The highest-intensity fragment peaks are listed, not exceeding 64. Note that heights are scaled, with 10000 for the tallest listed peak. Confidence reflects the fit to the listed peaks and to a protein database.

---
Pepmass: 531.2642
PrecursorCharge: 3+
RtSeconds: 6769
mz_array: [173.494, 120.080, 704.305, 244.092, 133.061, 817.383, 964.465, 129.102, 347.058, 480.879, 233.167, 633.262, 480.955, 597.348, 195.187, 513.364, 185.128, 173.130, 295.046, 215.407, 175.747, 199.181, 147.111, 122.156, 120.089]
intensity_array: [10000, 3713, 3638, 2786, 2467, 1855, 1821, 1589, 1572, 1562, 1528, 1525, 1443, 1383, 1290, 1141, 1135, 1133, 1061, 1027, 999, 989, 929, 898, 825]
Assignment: DQLASIFLAC[+58.0055]TSHK, highly likely
Modified residues: carboxymethylation on C10 | Calculated mass: 1590.7712 Da | Precursor mass error: -0.3 ppm | Explained intensity: 37% | Cleavages seen: 6 of 13 | Protein's organism: Homo sapiens | Observed mass: 1590.771 Da | Residues the ladder does not order: D1-Q2, L3-I6, C10-H13
Ion assignments: y1 147.111; y5 633.262; y6 704.305; y7 817.383; y8 964.465; b2 244.092; y1-H2O 129.102; F immonium 120.080

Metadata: The sample under study is from Homo sapiens. BioID proximity labelling in immortalized human podocytes with BirA-tagged RhoA, Rac1 and Cdc42 baits. Baits cover wild-type, nucleotide-free and constitutively active forms to map interactors of each nucleotide state. Recorded for this sample: material: immortalized podocytes, streptavidin pulldown. Digest: trypsin. MS used: Orbitrap Fusion.